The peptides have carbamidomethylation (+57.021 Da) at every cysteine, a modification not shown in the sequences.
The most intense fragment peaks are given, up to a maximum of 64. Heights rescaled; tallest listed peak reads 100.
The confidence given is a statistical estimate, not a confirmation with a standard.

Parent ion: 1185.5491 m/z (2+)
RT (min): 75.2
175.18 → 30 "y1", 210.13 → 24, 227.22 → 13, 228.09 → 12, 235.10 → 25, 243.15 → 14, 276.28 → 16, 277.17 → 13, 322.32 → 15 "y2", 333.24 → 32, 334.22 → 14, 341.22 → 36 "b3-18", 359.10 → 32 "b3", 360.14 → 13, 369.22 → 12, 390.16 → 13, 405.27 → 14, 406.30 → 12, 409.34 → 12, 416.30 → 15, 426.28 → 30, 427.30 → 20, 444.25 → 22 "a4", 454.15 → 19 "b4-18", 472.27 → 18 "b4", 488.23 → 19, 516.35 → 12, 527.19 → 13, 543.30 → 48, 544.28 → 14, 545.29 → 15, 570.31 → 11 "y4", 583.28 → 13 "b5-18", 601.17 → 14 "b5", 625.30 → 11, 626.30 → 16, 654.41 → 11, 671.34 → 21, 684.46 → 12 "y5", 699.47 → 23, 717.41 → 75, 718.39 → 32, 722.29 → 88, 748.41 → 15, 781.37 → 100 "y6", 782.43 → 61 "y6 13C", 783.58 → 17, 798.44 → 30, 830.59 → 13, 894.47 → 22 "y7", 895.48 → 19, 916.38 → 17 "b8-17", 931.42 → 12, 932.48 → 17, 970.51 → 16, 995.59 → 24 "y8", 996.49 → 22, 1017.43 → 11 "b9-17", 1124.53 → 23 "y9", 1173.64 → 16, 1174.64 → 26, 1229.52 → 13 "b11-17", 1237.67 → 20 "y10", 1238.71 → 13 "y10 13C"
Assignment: EDNIEM(ox)QGTVLETLPNTM(ox)FR 0.99
Modified residues: oxidation on M6 and oxidation on M18
Formula: C99H160N26O37S2
Precursor error: -1.8 ppm
Backbone bonds with an ion: 12 of 19
Order taken from the database: E1-N3, M6-V10, T17-M18

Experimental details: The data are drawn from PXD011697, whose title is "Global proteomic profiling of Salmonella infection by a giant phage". Source organism: Salmonella phage SPN3US. Conditions of this sample: material: cells; medium: M9CA medium with glucose. The protease used was trypsin. MS instrument: Orbitrap Fusion Lumos. Low-resolution MS/MS; allow 0.5 m/z on fragment masses.